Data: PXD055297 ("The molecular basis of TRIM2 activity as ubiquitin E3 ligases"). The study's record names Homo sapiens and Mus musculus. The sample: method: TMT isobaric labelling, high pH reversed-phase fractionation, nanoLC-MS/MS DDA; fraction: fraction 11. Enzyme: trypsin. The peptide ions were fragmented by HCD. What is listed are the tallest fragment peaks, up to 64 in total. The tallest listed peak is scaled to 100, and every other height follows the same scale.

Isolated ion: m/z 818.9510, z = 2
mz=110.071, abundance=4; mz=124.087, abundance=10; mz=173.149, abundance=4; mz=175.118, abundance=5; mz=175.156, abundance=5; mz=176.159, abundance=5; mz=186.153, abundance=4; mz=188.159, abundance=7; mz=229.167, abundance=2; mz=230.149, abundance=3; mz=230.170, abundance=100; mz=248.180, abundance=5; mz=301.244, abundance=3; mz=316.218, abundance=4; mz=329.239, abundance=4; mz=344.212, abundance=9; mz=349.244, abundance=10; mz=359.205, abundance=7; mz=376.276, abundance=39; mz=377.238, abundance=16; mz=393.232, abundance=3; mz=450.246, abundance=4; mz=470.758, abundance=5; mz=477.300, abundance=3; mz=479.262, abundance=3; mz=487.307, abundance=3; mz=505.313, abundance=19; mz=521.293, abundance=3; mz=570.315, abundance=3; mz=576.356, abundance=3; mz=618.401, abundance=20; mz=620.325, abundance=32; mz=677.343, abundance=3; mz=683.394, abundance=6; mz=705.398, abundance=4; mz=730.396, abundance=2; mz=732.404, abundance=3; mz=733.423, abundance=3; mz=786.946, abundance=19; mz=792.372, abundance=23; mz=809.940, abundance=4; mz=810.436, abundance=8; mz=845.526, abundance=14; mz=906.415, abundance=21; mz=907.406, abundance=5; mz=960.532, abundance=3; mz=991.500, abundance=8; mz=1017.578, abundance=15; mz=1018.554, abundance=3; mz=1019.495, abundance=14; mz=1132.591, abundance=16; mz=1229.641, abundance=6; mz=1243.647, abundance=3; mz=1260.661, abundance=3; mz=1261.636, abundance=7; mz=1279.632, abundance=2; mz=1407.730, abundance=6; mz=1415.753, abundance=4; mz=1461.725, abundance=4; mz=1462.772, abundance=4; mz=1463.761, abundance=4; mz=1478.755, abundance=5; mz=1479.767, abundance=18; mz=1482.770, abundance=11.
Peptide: (tmt)-FQDGDNILEK(tmt) - 99%
Elemental formula: C67[13C]8H119N15[15N]2O23
Precursor error: +0.0 ppm
Matched intensity: 64%
Bonds covered: 8 of 9
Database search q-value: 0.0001
Fragment ions:
230.170 whole tag
349.244 a(1)
376.276 y(1)
377.238 b(1)
477.300 a(2)
487.307 y(2)-H2O
505.313 y(2)
618.401 y(3)
620.325 b(3)
677.343 b(4)
792.372 b(5)
809.940 precursor-H2O 2+
810.436 precursor-NH3 2+
845.526 y(5)
906.415 b(6)
991.500 a(7)
1017.578 y(7)
1019.495 b(7)
1132.591 b(8)
1243.647 y(9)-NH3
1260.661 y(9)
1261.636 b(9)